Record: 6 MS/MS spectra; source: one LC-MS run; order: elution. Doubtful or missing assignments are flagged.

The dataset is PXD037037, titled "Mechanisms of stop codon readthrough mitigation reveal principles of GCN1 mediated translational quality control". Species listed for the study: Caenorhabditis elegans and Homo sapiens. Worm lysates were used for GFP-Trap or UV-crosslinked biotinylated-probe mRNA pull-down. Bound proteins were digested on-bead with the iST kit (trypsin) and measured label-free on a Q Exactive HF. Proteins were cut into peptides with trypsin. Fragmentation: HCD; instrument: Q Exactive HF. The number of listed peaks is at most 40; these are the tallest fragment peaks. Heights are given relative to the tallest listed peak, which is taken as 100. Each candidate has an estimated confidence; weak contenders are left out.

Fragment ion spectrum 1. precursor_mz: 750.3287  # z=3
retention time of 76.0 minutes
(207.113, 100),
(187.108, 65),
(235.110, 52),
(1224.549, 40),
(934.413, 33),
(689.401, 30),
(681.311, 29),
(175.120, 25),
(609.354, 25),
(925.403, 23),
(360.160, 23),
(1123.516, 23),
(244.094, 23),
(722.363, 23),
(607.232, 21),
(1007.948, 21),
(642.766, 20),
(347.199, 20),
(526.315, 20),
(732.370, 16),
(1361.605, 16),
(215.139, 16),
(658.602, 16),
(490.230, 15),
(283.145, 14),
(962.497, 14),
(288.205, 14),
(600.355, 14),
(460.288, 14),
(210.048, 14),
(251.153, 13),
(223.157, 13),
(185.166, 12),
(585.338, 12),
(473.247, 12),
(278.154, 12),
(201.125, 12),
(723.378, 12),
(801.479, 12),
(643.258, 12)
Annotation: none made
First choice: unknown

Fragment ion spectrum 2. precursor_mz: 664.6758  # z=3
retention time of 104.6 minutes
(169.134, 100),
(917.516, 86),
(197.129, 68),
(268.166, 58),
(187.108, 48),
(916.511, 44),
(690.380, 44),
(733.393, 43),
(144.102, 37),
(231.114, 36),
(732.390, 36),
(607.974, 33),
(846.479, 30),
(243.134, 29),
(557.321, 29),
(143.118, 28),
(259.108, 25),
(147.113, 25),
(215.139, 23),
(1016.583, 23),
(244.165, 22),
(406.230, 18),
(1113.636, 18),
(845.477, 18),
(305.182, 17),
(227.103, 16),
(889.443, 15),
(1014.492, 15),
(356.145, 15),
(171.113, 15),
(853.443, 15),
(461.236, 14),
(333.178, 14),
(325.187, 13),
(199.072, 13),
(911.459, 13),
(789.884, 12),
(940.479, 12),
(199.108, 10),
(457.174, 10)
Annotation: none made
First choice: unidentified

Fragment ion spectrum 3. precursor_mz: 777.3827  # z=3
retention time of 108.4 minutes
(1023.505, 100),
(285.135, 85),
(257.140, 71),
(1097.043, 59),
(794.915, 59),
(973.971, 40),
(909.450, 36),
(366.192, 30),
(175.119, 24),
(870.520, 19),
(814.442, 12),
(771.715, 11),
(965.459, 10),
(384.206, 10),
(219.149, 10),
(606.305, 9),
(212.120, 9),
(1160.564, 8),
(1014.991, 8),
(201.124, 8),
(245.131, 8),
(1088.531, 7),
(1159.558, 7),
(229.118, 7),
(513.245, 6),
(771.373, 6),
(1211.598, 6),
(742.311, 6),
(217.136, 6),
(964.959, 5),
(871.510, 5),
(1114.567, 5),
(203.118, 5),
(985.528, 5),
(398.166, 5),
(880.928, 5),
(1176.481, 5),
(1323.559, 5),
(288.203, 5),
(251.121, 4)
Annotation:
175.12: y1
201.12: internal VE-CO
229.12: internal VE
257.14: a2
285.14: b2
288.20: y2
366.19: b3-H2O
384.21: b3
513.25: b4
742.31: b7
771.37: parent-H2O+++
771.72: parent-NH3+++
794.92: y13++
870.52: y7
880.93: y15++
909.45: y16++
964.96: y17-H2O++
965.46: y17-NH3++
973.97: y17++
985.53: y8
1014.99: y18-NH3++
1023.51: y18++
1088.53: y19-NH3++
1097.04: y19++
First choice: HFVEGGDFGNREDQINNLLR, 99%
Chemical formula: C100H152N32O33; Mass error: +2.7 ppm; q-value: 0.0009; Protein: Large ribosomal subunit protein uL30 (rpl-7, O01802); Location: 222-241

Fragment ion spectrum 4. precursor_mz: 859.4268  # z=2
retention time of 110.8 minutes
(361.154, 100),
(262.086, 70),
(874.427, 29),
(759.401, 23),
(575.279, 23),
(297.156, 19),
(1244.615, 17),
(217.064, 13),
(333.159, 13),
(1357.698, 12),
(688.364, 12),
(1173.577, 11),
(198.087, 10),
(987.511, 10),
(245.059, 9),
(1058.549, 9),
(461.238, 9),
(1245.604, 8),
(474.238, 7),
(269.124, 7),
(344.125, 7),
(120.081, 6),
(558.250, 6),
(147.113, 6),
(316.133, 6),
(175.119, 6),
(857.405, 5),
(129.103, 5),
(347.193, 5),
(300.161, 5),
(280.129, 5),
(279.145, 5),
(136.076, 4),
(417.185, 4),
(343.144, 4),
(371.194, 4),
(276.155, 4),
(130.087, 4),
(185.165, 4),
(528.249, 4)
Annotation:
129.10: y1-H2O
130.09: y1-NH3
147.11: y1
198.09: b2-CH4SO
245.06: b2-NH3
262.09: b2
276.16: y2
297.16: b3-CH4SO
333.16: a3
343.14: b3-H2O
344.13: b3-NH3
347.19: y3
361.15: b3
371.19: internal LADA
461.24: y4
474.24: b4
528.25: b5-NH3
558.25: y5-NH3
575.28: y5
688.36: y6
759.40: y7
857.41: y8-NH3
874.43: y8
987.51: y9
1058.55: y10
1173.58: y11
1244.62: y12
1357.70: y13
First choice: M[Oxidation]NVLADALN[Deamidated]AINNAEK, 99%
Chemical formula: C71H120N20O27S; Mass error: +2.2 ppm; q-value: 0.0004

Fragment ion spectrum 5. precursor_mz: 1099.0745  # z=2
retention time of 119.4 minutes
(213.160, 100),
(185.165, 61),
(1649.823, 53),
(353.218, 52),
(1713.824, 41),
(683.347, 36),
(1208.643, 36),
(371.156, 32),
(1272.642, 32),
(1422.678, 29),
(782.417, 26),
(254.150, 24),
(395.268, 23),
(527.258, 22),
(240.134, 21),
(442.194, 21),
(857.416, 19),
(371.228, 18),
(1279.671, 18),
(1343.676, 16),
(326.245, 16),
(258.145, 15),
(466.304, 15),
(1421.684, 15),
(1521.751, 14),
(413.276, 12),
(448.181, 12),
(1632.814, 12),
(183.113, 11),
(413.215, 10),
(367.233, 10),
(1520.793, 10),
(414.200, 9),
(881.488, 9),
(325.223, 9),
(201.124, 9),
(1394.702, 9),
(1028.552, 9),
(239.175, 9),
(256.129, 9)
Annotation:
183.11: internal IS-H2O
185.17: a2
201.12: internal IS
213.16: b2
256.13: internal SAP
258.15: y2-H2O
326.25: b3
371.16: internal PSAD
395.27: b4-H2O
413.22: y3
413.28: b4
442.19: internal PSADA
466.30: b5-H2O
527.26: y4
683.35: y6
782.42: y7
857.42: y16++
881.49: y8
1028.55: y9
1208.64: y11-CH4SO
1272.64: y11
1343.68: y12
1394.70: y13-CH4SO
1649.82: y16-CH4SO
1713.82: y16
First choice: VIISAPSADAPM[Oxidation]FVVGVNHEK, 55%; alternatively VIISAPSADAPMYVVGVNHEK, 15%; alternatively VIISAPSADAP[Oxidation]MFVVGVNHEK, 10%

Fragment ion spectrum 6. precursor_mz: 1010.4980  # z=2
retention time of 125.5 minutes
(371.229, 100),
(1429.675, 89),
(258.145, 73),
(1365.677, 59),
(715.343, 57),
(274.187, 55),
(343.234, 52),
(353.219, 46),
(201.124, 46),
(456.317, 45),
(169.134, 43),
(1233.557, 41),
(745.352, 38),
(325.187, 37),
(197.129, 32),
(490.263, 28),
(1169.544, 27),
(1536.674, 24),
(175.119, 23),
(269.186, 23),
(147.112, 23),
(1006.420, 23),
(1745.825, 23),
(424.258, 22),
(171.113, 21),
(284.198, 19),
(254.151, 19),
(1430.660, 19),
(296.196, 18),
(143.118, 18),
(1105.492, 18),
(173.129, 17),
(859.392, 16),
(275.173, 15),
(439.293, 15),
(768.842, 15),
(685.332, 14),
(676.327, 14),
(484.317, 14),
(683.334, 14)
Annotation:
147.11: y1
173.13: a2
201.12: b2
254.15: internal PVG
258.15: y3-NH3
275.17: y3
284.20: internal LGL
296.20: b3-H2O
325.19: internal PVGA
343.23: a4
353.22: b4-H2O
371.23: b4
424.26: internal PVGAV
456.32: a5
484.32: b5
490.26: y5
676.33: y7
768.84: y15++
1536.67: y15
1745.83: b17
First choice: ISLGLPVGAVM[Dioxidation]NC[Carbamidomethyl]ADNTGAK, 40%